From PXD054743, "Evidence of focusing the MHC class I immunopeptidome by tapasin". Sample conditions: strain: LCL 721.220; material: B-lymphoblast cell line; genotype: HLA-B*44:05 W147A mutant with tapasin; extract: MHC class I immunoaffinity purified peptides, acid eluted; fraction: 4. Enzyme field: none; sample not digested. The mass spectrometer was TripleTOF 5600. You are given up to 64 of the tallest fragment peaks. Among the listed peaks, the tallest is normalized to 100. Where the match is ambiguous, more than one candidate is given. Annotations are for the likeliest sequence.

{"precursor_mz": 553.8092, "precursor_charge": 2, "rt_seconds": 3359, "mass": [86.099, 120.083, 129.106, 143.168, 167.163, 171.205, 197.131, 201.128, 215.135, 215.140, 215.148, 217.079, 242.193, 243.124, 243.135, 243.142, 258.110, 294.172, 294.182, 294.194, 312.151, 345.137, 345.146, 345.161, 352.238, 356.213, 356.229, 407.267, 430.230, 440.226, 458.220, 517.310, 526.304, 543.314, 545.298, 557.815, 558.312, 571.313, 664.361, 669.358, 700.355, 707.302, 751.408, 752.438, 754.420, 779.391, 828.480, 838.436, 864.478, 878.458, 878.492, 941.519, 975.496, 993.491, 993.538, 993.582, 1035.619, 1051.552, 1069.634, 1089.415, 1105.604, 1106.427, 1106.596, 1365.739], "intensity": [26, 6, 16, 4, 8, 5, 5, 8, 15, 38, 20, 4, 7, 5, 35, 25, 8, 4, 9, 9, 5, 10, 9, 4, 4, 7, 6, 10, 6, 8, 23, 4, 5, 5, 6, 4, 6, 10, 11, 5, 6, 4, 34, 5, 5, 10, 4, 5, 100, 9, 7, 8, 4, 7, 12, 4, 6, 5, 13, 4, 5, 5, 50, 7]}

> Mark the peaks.
294.182 y2 +KF
407.267 y3 +L
664.361 y5 +EQ
751.408 y6 +S
864.478 y7 +L
993.538 y8 +E
243.135 b2 +LE
356.213 b3 +L
700.355 b6 +SEQ
941.519 b8 +LK
517.310 y4-18
975.496 y8-18
215.140 a2
545.298 precursor-17^2
201.128 int LS
217.079 int SE
258.110 int EQ
345.146 int SEQ
458.220 int LSEQ
86.099 immonium L/I
120.083 immonium F

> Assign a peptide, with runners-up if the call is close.
LELSEQLKF
Match confidence: 0.99
Not ruled out: nothing close

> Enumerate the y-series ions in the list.
y2, y3, y5, y6, y7 and y8.